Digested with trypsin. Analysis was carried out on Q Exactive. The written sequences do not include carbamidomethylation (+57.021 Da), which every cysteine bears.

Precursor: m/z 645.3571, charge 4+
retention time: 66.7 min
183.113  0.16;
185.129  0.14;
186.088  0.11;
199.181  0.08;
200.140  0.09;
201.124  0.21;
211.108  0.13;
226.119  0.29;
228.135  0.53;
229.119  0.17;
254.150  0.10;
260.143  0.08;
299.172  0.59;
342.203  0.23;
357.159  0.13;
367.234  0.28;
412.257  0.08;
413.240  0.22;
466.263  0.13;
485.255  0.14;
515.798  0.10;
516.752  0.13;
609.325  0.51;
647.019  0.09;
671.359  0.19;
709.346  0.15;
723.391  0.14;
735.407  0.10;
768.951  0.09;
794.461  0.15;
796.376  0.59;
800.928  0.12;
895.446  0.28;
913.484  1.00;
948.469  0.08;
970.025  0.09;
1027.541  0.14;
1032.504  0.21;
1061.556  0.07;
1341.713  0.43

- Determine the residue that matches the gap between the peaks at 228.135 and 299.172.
  Observed difference: 71.037. Matching residue: alanine (A). Residue mass: 71.037.

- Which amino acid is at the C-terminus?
  That is arginine (R).

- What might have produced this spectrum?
  INALIDIPQMKPLVHVSGMFGAAR
Reliability: 99%
Competing matches: none found

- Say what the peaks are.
  913.484 = y17 2+, 299.172 = b3, 796.376 = y8, 228.135 = b2, 609.325 = y17 3+, 1341.713 = y13, 226.119 = int(PQ), 895.446 = y9, 342.203 = int(LID), 413.240 = int(ALID), 201.124 = int(ID-CO), 1032.504 = y10, 671.359 = y13 2+, 229.119 = int(ID), 709.346 = y7, 485.255 = int(PQMK), 185.129 = int(AL), 1027.541 = y19 2+, 211.108 = b2-NH3, 357.159 = int(PQM), 516.752 = y10 2+, 800.928 = y15 2+, 186.088 = int(NA), 735.407 = y14 2+, 647.019 = y18 3+, 200.140 = a2, 970.025 = y18 2+, 412.257 = b4, 260.143 = int(MK)

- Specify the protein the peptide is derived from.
  Exodeoxyribonuclease I (sbcB, A0A6L9JF74), residues 216 to 239.

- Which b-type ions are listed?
  b2, b3 and b4.

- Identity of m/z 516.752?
  m/z 516.752 is due to y10 2+, that is, the last 10 residues (HVSGMFGAAR), charge 2+.